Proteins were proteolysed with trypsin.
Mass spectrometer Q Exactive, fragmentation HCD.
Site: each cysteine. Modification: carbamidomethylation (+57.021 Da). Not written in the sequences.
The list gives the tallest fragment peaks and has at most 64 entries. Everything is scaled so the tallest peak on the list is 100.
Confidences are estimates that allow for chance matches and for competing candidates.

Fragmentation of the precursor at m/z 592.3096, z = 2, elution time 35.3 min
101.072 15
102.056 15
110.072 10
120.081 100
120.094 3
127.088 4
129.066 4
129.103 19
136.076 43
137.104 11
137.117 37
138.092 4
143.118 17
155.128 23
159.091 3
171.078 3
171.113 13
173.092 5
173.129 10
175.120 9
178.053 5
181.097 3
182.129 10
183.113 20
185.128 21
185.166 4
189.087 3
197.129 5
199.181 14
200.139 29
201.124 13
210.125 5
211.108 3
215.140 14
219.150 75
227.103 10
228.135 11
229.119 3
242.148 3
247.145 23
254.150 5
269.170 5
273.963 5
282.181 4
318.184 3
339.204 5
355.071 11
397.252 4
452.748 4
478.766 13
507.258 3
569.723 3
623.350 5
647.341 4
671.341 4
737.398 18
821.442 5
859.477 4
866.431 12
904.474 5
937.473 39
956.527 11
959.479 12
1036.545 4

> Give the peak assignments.
155.128  y1 +K[Label:13C(6)15N(2)]
397.252  y3 +LE
623.350  y5 +PE
737.398  y7 +GG
866.431  y8 +E
937.473  y9 +A
1036.545  y10 +V
247.145  b2 +FV
318.184  b3 +A
137.117  y1-H2O
219.150  a2
102.056  E immonium
120.081  F immonium

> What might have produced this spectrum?
FVAEGGPELEK[Label:13C(6)15N(2)]
Estimated confidence: 99%

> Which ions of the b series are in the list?
b2 and b3.

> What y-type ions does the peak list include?
y1, y3, y5, y7, y8, y9 and y10.